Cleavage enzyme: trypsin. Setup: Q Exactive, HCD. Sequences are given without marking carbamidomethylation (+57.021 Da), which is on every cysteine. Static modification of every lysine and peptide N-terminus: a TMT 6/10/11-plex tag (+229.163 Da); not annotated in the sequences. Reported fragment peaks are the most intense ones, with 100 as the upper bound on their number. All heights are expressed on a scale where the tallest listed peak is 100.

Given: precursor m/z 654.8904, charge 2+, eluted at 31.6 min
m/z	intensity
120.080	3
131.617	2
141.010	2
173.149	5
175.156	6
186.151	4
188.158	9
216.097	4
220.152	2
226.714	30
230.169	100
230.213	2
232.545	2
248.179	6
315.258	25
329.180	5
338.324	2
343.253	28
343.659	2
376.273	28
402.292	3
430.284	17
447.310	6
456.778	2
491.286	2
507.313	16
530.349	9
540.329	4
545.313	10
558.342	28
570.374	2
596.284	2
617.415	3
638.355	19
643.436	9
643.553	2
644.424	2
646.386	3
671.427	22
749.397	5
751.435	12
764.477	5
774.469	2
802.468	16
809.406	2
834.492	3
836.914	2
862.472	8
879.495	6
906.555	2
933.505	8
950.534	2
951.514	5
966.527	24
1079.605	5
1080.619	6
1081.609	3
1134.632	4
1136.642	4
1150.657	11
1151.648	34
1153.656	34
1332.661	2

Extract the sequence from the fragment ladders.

The precursor ion at m/z 654.8904 carries charge 2+, so its neutral mass is 1307.766 Da.

y series (read from the C-terminus; start 19.018, water plus a proton):
y1 376.273: +357.255 = K(+229.16)
y2 507.313: +131.040 = M
y3 638.355: +131.042 = M
y4 751.435: +113.080 = L/I
y5 879.495: +128.060 = Q
y6 966.527: +87.032 = S
Taking the last y ion from MH+ leaves 342.25 = L/I with the terminal +229.16

Here is the b series, read from the N-terminus and starting from a proton (1.007):
b1 343.253: +342.246 = L/I with the terminal +229.16
b2 430.284: +87.031 = S
b3 558.342: +128.058 = Q
b4 671.427: +113.085 = L/I
b5 802.468: +131.041 = M
b6 933.505: +131.037 = M
Delta (MH+ - H2O - last b): 357.26 = K(+229.16)

The peptide in the match is LSQLMMK, at 1307.771 Da by calculation. The masses do not tell L from I, so that choice is not read from the ladders.

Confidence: firm, 99%
Peak assignments: 216.10 (SQ internal); 230.17 (whole tag); 315.26 (a1); 329.18 (SQL internal); 343.25 (b1); 376.27 (y1); 402.29 (a2); 430.28 (b2); 507.31 (y2); 530.35 (a3); 540.33 (b3-H2O); 558.34 (b3); 638.36 (y3); 643.44 (a4); 671.43 (b4); 751.44 (y4); 774.47 (a5); 802.47 (b5); 862.47 (y5-NH3); 879.50 (y5); 933.51 (b6); 966.53 (y6)
Likely co-fragmented peptide: LSDFGLAK/2 at m/z 654.90, with 447.31 (y2); 545.31 (b3); 617.42 (y4); 749.40 (b5); 764.48 (y5)